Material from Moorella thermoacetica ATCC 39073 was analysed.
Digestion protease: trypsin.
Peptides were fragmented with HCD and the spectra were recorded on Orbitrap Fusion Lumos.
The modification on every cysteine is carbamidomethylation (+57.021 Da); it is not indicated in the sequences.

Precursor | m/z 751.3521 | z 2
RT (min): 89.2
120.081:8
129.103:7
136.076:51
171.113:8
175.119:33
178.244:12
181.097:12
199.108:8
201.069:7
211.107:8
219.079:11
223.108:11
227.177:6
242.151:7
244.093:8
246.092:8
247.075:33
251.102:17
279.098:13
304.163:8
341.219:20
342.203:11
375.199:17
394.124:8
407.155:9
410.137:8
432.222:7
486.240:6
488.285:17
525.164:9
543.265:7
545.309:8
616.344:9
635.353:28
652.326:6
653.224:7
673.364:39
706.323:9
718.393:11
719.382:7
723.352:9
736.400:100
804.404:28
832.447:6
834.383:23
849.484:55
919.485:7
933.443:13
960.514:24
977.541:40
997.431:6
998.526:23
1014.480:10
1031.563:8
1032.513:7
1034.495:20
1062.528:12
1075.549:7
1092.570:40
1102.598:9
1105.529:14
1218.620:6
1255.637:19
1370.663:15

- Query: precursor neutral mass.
  Multiplying (m/z − 1.00728) by 2 gives a neutral mass of 1500.690 Da.

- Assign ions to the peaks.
  120.081  immonium F
136.076  immonium Y
175.119  y1
219.079  a2
242.151  int QI
244.093  int DQ
247.075  b2
251.102  int DY-28
279.098  int DY
304.163  y2
375.199  y3
394.124  int DYD
407.155  int YDQ
410.137  b3
488.285  y4
525.164  b4
635.353  y5
653.224  b5
718.393  y6-18
736.400  y6
849.484  y7
960.514  y8-17
977.541  y8
1075.549  y9-17
1092.570  y9
1255.637  y10
1370.663  y11

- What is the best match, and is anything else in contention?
  MDYDQITFLAER
Chance of being right: 99%
Looks chimeric with: MPSAVGYQPTLATEMGALQER [z=3] - y3 432.222, b5 486.240, y4 545.309, y5 616.344, y6 673.364, b7 706.323, y7 804.404, b8 834.383, y8 933.443, y9 1034.495, y10 1105.529, y11 1218.620